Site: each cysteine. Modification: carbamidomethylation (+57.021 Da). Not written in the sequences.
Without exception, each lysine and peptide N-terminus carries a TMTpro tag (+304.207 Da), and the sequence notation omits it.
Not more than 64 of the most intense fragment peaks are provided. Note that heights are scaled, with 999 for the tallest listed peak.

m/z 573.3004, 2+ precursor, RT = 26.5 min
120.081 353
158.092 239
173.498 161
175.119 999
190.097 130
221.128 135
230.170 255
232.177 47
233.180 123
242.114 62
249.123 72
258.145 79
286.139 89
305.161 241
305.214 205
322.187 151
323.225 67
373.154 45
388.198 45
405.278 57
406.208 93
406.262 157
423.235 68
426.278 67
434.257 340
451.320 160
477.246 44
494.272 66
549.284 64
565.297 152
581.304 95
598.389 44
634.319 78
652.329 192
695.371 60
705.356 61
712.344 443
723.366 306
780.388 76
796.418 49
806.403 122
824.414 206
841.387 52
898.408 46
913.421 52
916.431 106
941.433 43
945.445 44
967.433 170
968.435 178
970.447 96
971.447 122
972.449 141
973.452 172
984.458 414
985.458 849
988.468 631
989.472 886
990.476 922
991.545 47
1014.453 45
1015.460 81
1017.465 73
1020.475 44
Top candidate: EMSATFR
Probability: 0.99
Mods: only the fixed ones | Mass error: -0.8 ppm | Backbone bonds with an ion: 6 of 6 | Protein match: Lysophosphatidic acid receptor 1 (Lpar1, P61794) | Protein positions: 317-323 | Organism: Rattus norvegicus | Measured neutral mass: 1144.586 Da
Interpreted peaks:
120.081	F immonium
158.092	y(1)-NH3
175.119	y(1)
305.161	y(2)-NH3
305.214	cleaved tag
322.187	y(2)
406.208	y(3)-NH3
406.262	a(1)
423.235	y(3)
434.257	b(1)
477.246	y(4)-NH3
494.272	y(4)
565.297	b(2)
581.304	y(5)
634.319	b(3)-H2O
652.329	b(3)
695.371	a(4)
705.356	b(4)-H2O
712.344	y(6)
723.366	b(4)
796.418	a(5)
806.403	b(5)-H2O
824.414	b(5)

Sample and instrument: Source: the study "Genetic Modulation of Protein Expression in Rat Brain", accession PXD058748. Organism of origin: Rattus norvegicus. The sample: material: whole brain. The digesting enzyme was trypsin. Spectra were acquired by HCD fragmentation; the instrument was Orbitrap Fusion.